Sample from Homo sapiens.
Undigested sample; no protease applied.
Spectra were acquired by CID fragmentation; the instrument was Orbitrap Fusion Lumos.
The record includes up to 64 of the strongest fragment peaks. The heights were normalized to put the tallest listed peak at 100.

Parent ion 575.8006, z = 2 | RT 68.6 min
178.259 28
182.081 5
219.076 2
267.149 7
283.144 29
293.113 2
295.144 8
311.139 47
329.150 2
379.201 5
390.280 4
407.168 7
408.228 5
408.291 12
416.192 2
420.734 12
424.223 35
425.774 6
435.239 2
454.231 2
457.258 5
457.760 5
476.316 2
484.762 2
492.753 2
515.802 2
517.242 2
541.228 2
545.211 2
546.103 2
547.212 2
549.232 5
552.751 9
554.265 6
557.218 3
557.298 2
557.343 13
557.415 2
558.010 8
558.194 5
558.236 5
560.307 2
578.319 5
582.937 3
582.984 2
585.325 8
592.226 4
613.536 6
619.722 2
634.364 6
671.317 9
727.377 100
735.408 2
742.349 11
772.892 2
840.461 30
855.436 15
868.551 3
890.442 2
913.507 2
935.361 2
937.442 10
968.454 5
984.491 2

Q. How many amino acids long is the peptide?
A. Length: 9 residues.

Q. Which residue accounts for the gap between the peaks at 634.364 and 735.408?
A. The difference is 101.044, which corresponds to threonine (T), residue mass 101.048.

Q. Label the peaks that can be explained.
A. 182.081 is y1, 416.192 is y3, 517.242 is y4, 727.377 is y6, 840.461 is y7, 420.734 is y7++, 311.139 is b2, 424.223 is b3, 634.364 is b5, 735.408 is b6, 283.144 is a2

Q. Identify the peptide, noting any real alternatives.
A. YFLPITPHY
Est. probability: 0.99
Probably co-isolated: FFIAGRYEF [z=2] - 295.144 is b2, 408.228 is b3, 671.317 is y5, 742.349 is y6, 855.436 is y7, 984.491 is b8